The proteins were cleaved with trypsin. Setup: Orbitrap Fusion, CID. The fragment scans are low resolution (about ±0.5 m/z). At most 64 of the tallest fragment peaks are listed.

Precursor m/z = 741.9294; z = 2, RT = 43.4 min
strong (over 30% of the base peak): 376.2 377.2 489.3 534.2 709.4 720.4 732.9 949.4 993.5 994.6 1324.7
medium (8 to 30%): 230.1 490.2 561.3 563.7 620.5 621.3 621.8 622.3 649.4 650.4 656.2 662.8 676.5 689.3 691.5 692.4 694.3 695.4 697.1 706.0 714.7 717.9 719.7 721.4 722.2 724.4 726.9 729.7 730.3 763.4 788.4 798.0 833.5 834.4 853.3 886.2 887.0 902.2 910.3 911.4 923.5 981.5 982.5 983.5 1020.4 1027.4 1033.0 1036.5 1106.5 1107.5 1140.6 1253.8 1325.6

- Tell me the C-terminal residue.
  K (lysine).

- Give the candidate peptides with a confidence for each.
  [TMT6plex]-FIC[Carbamidomethyl]IADASK[TMT6plex] [high, 99%]

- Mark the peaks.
  y1 at 376.2 | y3 at 534.2 | y4 at 649.4 | b3 at 650.4 | y5 at 720.4 | y5 13C at 721.4 | prec-H2O++ at 732.9 | b4 at 763.4 | y6 at 833.5 | b6 at 949.4 | y7 at 993.5 | b7 at 1020.4 | y8 at 1106.5